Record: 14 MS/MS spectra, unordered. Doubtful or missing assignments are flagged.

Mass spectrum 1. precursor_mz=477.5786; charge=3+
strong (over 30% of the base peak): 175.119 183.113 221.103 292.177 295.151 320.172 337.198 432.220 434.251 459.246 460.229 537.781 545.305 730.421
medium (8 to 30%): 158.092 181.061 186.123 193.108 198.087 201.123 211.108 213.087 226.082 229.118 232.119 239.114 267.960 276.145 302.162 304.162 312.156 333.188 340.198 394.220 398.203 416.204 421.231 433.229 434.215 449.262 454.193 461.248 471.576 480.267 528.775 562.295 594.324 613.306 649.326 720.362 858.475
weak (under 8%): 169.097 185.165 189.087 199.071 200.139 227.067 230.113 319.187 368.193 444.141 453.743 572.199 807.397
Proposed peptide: QDIDTQK[Carbamidomethyl]IQER
Chance of being right: 75%
Alternatives: something else [25%]
Ions assigned: y1-NH3 158.09, y1 175.12, b2-H2O 226.08, b2-NH3 227.07, y2 304.16, y6-NH3²⁺ 421.23, y3 432.22, b4-H2O 454.19, precursor-H2O³⁺ 471.58, y7²⁺ 480.27, y8-H2O²⁺ 528.78, y8²⁺ 537.78, y4 545.31, y9²⁺ 594.32, y5 730.42, y6 858.48

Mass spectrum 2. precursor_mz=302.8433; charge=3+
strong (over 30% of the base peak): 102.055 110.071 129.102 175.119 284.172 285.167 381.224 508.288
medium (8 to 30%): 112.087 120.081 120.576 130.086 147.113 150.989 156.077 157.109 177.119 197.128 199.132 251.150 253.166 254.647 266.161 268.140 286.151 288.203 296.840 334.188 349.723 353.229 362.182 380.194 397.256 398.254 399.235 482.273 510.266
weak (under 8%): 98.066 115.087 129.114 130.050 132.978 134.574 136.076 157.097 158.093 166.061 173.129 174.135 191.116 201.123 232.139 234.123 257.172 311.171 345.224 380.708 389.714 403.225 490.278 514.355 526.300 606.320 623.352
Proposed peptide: RQ[Ammonia-loss]LELHK
Chance of being right: 55%
Alternatives: something else [45%]
Ions assigned: Imm-E 102.06, Imm-H 110.07, Imm-R-NH3 112.09, y1-H2O 129.10, a1 129.11, y1-NH3 130.09, b2²⁺ 134.57, y1 147.11, b3²⁺ 191.12, y3²⁺ 199.13, y4-H2O²⁺ 254.65, y2-H2O 266.16, b2 268.14, y2 284.17, precursor-H2O³⁺ 296.84, a3 353.23, internal-ELH-H2O 362.18, internal-ELH 380.19, b6²⁺ 380.71, b3 381.22, y3 397.26, a4 482.27, y4-H2O 508.29, b4 510.27, y4 526.30, b5-NH3 606.32, b5 623.35

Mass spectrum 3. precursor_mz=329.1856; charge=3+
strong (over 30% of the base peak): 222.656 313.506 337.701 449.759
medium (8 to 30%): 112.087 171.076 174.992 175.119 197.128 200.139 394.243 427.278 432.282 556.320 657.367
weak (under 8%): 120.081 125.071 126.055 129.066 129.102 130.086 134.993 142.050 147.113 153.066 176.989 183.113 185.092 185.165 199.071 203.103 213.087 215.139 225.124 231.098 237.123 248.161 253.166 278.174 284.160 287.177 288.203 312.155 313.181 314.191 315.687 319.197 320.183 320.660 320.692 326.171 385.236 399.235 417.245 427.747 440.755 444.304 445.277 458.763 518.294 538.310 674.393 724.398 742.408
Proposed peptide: SE[Dehydrated]ITELRR
Chance of being right: 60%
Alternatives: S[Dehydrated]EITELRR [30%]
The peaks do not settle the modification site.
Ions assigned for the first candidate: Imm-R-NH3 112.09, a2 171.08, y1 175.12, internal-E[Dehydrated]I-CO 197.13, b2 199.07, internal-TE-CO 203.10, internal-TE-H2O 213.09, internal-IT 215.14, y3²⁺ 222.66, internal-E[Dehydrated]I 225.12, internal-TE 231.10, y4-H2O²⁺ 278.17, a3 284.16, y4²⁺ 287.18, b3 312.16, y2-NH3 314.19, internal-E[Dehydrated]IT 326.17, y5²⁺ 337.70, y6-H2O²⁺ 385.24, y6²⁺ 394.24, internal-ELR 399.24, y3-NH3 427.28, y7-H2O²⁺ 440.76, y3 444.30, y7²⁺ 449.76, y4-NH3 556.32, y5-NH3 657.37, y5 674.39

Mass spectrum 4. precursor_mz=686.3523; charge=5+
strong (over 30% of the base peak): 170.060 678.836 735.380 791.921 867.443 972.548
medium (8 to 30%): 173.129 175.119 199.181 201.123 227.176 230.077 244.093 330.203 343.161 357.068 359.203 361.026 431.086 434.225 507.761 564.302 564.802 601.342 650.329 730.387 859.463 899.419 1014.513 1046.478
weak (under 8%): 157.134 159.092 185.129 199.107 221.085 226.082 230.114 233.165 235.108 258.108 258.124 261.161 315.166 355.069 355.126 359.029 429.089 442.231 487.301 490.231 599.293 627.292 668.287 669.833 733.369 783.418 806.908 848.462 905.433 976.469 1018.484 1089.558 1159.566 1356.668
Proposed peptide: WAILNVMGKDFPVNEVFTQFLADNHHQVR at M+2
Chance of being right: 90%
Ions assigned: Imm-W 159.09, y1 175.12, b2 258.12, b10²⁺ 564.80, y12²⁺ 733.37, y13²⁺ 806.91, y7 905.43, y8 976.47, y9 1089.56, y23-NH3²⁺ 1356.67

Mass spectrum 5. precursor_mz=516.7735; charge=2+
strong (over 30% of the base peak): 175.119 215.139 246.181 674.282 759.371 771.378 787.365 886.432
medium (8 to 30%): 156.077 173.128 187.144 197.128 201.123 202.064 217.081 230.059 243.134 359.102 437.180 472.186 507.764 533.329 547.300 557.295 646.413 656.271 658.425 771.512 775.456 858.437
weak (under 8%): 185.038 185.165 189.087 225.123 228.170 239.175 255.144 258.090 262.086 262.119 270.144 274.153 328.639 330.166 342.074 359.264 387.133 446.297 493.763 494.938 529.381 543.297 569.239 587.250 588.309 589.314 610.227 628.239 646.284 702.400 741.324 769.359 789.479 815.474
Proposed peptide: no reliable match

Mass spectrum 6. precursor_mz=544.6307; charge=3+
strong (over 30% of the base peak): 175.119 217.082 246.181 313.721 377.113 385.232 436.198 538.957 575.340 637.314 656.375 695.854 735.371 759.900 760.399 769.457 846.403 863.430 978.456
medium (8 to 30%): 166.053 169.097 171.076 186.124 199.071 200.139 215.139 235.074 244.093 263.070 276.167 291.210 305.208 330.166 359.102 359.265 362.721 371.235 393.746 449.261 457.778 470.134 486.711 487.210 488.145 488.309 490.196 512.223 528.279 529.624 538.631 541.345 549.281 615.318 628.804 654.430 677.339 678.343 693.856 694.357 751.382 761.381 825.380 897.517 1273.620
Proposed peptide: IKK[Carbamidomethyl]NIDQC[Carbamidomethyl]SEIVK
Chance of being right: 65%
Alternatives: IK[Carbamidomethyl]KNIDQC[Carbamidomethyl]SEIVK [5%]; something else [30%]
The peaks do not settle the modification site.
Ions assigned for the first candidate: internal-SE-H2O 199.07, internal-SE 217.08, internal-DQ 244.09, y2 246.18, internal-SEI 330.17, internal-C[Carbamidomethyl]SE-H2O 359.10, y3 359.27, internal-C[Carbamidomethyl]SE 377.11, b6²⁺ 385.23, b7²⁺ 449.26, y4 488.31, internal-C[Carbamidomethyl]SEI 490.20, internal-K[Carbamidomethyl]NID 528.28, precursor-H2O³⁺ 538.63, precursor-NH3³⁺ 538.96, b4 541.35, y5 575.34, b10-NH3²⁺ 628.80, b10²⁺ 637.31, b5 654.43, b11²⁺ 693.86, b11²⁺ 13C 694.36, y11²⁺ 695.85, y6 735.37, y12-NH3²⁺ 751.38, y12²⁺ 759.90, y12²⁺ 13C 760.40, b6 769.46, y7-NH3 846.40, y7 863.43, b7 897.52, y8 978.46, b10 1273.62

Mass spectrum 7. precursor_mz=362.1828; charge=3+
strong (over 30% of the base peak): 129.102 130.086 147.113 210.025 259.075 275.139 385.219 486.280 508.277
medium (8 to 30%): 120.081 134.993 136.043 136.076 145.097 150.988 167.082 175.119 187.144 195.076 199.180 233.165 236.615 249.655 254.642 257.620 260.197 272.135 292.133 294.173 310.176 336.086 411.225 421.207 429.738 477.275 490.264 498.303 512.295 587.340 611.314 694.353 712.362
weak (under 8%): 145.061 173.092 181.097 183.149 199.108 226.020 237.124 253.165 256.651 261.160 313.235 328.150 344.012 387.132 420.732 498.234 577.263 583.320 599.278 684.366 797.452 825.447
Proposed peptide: DGM[Dioxidation]KIPTYK
Chance of being right: 90%
Ions assigned: y1-H2O 129.10, y1-NH3 130.09, Imm-Y 136.08, a2 145.06, y1 147.11, y4²⁺ 254.64, y2 310.18, b3 336.09, y3 411.23, y4-H2O 490.26, y4 508.28, b5 577.26

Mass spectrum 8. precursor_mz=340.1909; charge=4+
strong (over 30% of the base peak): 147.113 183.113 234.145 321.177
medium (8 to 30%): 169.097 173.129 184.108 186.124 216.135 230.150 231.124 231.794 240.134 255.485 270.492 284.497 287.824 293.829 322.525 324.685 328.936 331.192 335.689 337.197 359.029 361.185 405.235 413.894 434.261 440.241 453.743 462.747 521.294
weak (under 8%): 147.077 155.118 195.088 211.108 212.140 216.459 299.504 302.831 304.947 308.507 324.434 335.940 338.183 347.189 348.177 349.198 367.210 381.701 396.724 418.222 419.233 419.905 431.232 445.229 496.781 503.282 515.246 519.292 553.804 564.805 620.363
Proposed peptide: TKHGEK[Carbamidomethyl]VSLSSK
Chance of being right: 60%
Alternatives: TKHGE[Carbamidomethyl]KVSLSSK [10%]; something else [30%]
The peaks do not settle the modification site.
Ions assigned for the first candidate: y1 147.11, b3²⁺ 184.11, internal-HG 195.09, b2-H2O 212.14, y2-H2O 216.14, b2 230.15, y2 234.15, y3 321.18, precursor-H2O⁴⁺ 335.69, precursor-H2O⁴⁺ 13C 335.94, b3-H2O 349.20, b6-NH3²⁺ 361.19, b3 367.21, b7²⁺ 419.23, y4 434.26, b8-H2O²⁺ 453.74, b8²⁺ 462.75, y5-H2O 503.28, b9²⁺ 519.29, y5 521.29, b10-H2O²⁺ 553.80, y10²⁺ 564.81, y6 620.36

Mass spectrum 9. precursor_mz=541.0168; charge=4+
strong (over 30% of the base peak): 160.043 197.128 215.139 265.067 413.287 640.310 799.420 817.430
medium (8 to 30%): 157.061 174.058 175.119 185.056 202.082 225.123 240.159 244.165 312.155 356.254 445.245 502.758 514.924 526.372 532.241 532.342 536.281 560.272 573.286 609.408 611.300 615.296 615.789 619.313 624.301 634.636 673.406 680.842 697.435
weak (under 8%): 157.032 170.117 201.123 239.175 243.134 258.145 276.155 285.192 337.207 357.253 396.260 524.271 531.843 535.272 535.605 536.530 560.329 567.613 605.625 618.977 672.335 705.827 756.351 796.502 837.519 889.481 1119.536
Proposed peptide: EISNNDKLQDDSEMLPK[Carbamidomethyl]K
Chance of being right: 50%
Alternatives: EISNNDKLQDDSEM[Carbamidomethyl]LPKK [20%]; something else [30%]
The peaks do not settle the modification site.
Ions assigned for the first candidate: a2 215.14, b2-H2O 225.12, b2 243.13, b3-H2O 312.16, y5²⁺ 337.21, internal-LPK[Carbamidomethyl] 396.26, y7²⁺ 445.25, y8²⁺ 502.76, y13³⁺ 535.27, y13³⁺ 13C 535.61, y9²⁺ 560.27, y14³⁺ 573.29, y15³⁺ 611.30, y10-H2O²⁺ 615.30, y10-NH3²⁺ 615.79, y10²⁺ 624.30, y16³⁺ 640.31, y11-NH3²⁺ 672.34, y5 673.41, y11²⁺ 680.84, y7 889.48, y9 1119.54

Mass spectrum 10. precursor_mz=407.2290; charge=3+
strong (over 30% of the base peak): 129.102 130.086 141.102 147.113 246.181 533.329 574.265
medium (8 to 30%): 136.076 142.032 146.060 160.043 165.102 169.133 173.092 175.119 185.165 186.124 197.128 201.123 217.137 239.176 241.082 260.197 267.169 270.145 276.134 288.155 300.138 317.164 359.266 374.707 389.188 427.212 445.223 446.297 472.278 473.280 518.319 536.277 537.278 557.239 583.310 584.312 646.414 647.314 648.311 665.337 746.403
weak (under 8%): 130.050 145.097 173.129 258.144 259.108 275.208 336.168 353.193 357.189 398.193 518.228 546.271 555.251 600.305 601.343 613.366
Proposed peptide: [Carbamidomethyl]-KMQEISSLVK
Chance of being right: 50%
Alternatives: K[Carbamidomethyl]MQEISSLVK [20%]; something else [30%]
The peaks do not settle the modification site.
Ions assigned for the first candidate: y1-H2O 129.10, y1-NH3 130.09, y1 147.11, internal-IS-CO 173.13, b1 186.12, internal-IS 201.12, y2 246.18, y5²⁺ 267.17, internal-ISS-H2O 270.15, internal-ISS 288.16, b2-NH3 300.14, b2 317.16, y3 359.27, b3-H2O 427.21, b3 445.22, y4 446.30, y5 533.33, a4 546.27, b4-NH3 557.24, b4 574.27, y6 646.41

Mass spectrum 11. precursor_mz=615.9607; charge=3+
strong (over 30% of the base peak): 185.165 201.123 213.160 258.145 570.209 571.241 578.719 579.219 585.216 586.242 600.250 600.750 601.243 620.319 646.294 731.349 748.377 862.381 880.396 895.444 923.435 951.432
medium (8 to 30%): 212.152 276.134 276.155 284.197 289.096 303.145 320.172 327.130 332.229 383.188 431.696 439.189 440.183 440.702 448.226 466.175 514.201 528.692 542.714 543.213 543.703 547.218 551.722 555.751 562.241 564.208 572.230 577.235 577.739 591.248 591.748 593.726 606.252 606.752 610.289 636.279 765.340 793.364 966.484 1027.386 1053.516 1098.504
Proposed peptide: YRPNDFSAFQC[Carbamidomethyl]QK[Carbamidomethyl]K
Chance of being right: 65%
Alternatives: YRPNDFSAFQC[Carbamidomethyl]QKK[Carbamidomethyl] [5%]; something else [30%]
The peaks do not settle the modification site.
Ions assigned for the first candidate: b2-NH3 303.15, b2 320.17, internal-PND 327.13, y2 332.23, b7-H2O²⁺ 431.70, b7²⁺ 440.70, y6²⁺ 448.23, precursor-NH3³⁺ 610.29, y4 620.32, b5 646.29, y5-NH3 731.35, y5 748.38, b6 793.36, b7-H2O 862.38, b7 880.40, y6 895.44, precursor²⁺ 923.44, b8 951.43, y7 966.48, y8 1053.52, b9 1098.50

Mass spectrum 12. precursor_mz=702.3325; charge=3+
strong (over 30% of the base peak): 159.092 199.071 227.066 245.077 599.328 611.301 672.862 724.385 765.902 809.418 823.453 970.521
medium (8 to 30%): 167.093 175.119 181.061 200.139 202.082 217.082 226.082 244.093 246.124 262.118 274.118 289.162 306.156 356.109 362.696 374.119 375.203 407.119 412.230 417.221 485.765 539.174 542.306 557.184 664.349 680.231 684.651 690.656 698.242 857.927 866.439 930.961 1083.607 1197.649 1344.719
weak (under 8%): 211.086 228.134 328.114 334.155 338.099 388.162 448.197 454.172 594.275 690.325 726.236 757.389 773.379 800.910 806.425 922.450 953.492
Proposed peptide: EDENSWFNLFVIH[Carbamidomethyl]QNR
Chance of being right: 90%
Ions assigned: Imm-W 159.09, y1 175.12, internal-NL-CO 200.14, internal-NS 202.08, a2 217.08, internal-EN-H2O 226.08, b2-H2O 227.07, internal-NL 228.13, internal-EN 244.09, b2 245.08, internal-SW-CO 246.12, internal-FN 262.12, internal-SW 274.12, y2 289.16, y4²⁺ 306.16, internal-WF 334.16, b3-H2O 356.11, y5²⁺ 362.70, b3 374.12, internal-FNL 375.20, internal-NSW 388.16, y6²⁺ 412.23, y3 417.22, internal-WFN 448.20, y7²⁺ 485.77, y8²⁺ 542.31, b5-H2O 557.18, y4-NH3 594.28, y9²⁺ 599.33, y4 611.30, y10-NH3²⁺ 664.35, y10²⁺ 672.86, y5 724.39, y11-NH3²⁺ 757.39, y11²⁺ 765.90, y12-NH3²⁺ 800.91, y6-NH3 806.43, y12²⁺ 809.42, y6 823.45, y13-NH3²⁺ 857.93, y13²⁺ 866.44, y14-NH3²⁺ 922.45, y14²⁺ 930.96, y7-NH3 953.49, y7 970.52, y8 1083.61, y9 1197.65, y10 1344.72

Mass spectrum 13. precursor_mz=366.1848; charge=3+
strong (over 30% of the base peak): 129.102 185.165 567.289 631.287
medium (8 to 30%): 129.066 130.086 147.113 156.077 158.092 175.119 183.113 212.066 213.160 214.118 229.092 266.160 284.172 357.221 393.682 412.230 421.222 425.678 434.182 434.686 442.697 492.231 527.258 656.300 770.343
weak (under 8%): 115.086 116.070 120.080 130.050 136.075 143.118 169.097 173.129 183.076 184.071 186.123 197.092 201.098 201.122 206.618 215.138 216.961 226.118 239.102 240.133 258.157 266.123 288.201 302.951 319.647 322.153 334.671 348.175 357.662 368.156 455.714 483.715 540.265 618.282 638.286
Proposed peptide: LVNNEDGAHK
Chance of being right: 99%
Ions assigned: y1-H2O 129.10, y1-NH3 130.09, y1 147.11, a2 185.17, y4²⁺ 206.62, b2 213.16, internal-GAH 266.12, y2-H2O 266.16, y2 284.17, y6-H2O²⁺ 319.65, y4 412.23, y8-NH3²⁺ 434.18, y8²⁺ 442.70, y9-NH3²⁺ 483.72, y9²⁺ 492.23, y5 527.26, y6-H2O 638.29, y6 656.30, y7 770.34

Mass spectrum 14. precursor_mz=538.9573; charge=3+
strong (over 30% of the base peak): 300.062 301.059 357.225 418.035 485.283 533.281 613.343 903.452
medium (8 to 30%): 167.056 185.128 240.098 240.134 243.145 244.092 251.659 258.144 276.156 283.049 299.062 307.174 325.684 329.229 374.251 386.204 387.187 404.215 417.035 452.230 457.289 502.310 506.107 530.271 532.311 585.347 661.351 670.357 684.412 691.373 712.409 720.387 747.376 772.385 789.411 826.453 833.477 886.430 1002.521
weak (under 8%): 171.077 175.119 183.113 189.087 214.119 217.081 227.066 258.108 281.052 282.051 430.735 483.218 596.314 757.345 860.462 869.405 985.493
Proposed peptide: unknown

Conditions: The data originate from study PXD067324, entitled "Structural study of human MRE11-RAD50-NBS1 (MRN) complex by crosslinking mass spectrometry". Species sampled: Homo sapiens. Crosslinking mass spectrometry of purified recombinant human MRE11-RAD50-NBS1 (MRN) complex bound to DNA in the presence of ATM, to support cryo-EM structural models of DNA end sensing. One crosslinked gel sample was injected twice with two stepped collision energy settings. Protein digestion was performed with trypsin. Measurements were performed with Orbitrap Exploris 480 as the instrument. These are deconvoluted peaks, so an ion of higher charge, the precursor included, can appear at its 1+ m/z.